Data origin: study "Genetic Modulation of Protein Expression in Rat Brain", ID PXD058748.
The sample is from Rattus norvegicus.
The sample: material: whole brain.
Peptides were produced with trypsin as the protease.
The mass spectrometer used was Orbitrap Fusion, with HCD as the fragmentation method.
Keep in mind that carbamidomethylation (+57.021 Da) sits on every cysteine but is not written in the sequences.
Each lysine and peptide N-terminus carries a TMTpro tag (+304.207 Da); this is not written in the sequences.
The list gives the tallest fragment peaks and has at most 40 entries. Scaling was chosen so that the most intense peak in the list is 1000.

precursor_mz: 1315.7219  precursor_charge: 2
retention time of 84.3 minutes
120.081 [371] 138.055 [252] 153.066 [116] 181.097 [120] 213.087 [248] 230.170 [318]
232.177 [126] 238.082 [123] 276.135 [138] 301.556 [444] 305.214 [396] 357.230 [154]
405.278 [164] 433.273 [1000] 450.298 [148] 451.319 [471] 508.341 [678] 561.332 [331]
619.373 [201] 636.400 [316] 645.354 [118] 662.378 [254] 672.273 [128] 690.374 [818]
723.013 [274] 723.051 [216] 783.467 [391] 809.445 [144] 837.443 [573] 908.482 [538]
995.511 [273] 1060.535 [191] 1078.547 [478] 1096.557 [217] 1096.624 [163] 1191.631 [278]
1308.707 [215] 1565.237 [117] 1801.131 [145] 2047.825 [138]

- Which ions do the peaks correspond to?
  F immonium = 120.081, internal PD = 213.087, internal FQ = 276.135, intact tag = 305.214, a1 = 405.278, b1 = 433.273, y1 = 451.319, y2 = 508.341, b2 = 561.332, y3-NH3 = 619.373, y3 = 636.400, a3 = 662.378, b3 = 690.374, y4 = 783.467, a4 = 809.445, b4 = 837.443, b5 = 908.482, b6 = 995.511, b7-H2O = 1078.547, b7 = 1096.557, y7 = 1096.624, b8-H2O = 1191.631, y9 = 1308.707

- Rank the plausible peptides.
  QQEFASTLLPDIEAFQGK (prob. 0.99)

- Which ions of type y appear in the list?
  y1, y2, y3, y4, y7 and y9.

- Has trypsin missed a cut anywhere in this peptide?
  There are none.